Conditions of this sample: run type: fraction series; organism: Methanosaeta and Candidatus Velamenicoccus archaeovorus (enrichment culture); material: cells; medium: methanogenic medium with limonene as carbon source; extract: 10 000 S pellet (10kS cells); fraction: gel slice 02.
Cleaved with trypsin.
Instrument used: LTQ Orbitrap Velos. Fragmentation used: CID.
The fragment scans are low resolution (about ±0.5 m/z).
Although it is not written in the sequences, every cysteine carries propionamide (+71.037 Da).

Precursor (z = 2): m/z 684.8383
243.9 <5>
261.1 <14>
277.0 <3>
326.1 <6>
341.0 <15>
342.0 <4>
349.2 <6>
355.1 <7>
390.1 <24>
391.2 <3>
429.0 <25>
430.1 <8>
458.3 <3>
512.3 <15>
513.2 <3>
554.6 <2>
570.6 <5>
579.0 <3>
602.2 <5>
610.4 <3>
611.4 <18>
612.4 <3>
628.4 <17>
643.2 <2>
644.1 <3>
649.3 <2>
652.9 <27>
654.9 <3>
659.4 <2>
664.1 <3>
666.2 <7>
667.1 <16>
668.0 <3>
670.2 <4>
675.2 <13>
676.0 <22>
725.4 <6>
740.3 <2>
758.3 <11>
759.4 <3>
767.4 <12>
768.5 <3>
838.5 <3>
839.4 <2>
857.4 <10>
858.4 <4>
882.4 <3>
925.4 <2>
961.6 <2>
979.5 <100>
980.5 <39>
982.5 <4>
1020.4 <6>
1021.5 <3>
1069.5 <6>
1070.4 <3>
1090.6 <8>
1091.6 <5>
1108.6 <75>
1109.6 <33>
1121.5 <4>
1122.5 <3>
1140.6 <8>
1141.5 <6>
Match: LM(ox)EPDGVVYTTK
P(correct): 0.99
Runners-up: nothing close
PTMs: oxidation on M2; Calculated monoisotopic mass: 1367.6643 Da; Error: -1.6 ppm; Explained intensity: 67%; Bonds covered: 10 of 11; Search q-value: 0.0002; Precursor neutral mass: 1367.662 Da; Order not shown by the fragments: T11-K12
Ions assigned:
243.9 <5> <none>
261.1 <14> <b2+>
277.0 <3> <none>
326.1 <6> <none>
341.0 <15> <none>
342.0 <4> <none>
349.2 <6> <y3+>
355.1 <7> <none>
390.1 <24> <b3+>
391.2 <3> <b3+ iso1>
429.0 <25> <none>
430.1 <8> <none>
458.3 <3> <none>
512.3 <15> <y4+>
513.2 <3> <y4+ iso1>
554.6 <2> <none>
570.6 <5> <none>
579.0 <3> <none>
602.2 <5> <b5+>
610.4 <3> <none>
611.4 <18> <y5+>
612.4 <3> <y5+ iso1>
628.4 <17> <y11++>
643.2 <2> <none>
644.1 <3> <none>
649.3 <2> <none>
652.9 <27> <none>
654.9 <3> <none>
659.4 <2> <b6+>
664.1 <3> <none>
666.2 <7> <none>
667.1 <16> <none>
668.0 <3> <none>
670.2 <4> <none>
675.2 <13> <none>
676.0 <22> <p-H2O++>
725.4 <6> <none>
740.3 <2> <b7-H2O+>
758.3 <11> <b7+>
759.4 <3> <b7+ iso1>
767.4 <12> <y7+>
768.5 <3> <y7+ iso1>
838.5 <3> <none>
839.4 <2> <none>
857.4 <10> <b8+>
858.4 <4> <b8+ iso1>
882.4 <3> <y8+>
925.4 <2> <none>
961.6 <2> <none>
979.5 <100> <y9+>
980.5 <39> <y9+ iso1>
982.5 <4> <none>
1020.4 <6> <b9+>
1021.5 <3> <b9+ iso1>
1069.5 <6> <none>
1070.4 <3> <none>
1090.6 <8> <y10-H2O+>
1091.6 <5> <none>
1108.6 <75> <y10+>
1109.6 <33> <y10+ iso1>
1121.5 <4> <b10+>
1122.5 <3> <b10+ iso1>
1140.6 <8> <none>
1141.5 <6> <none>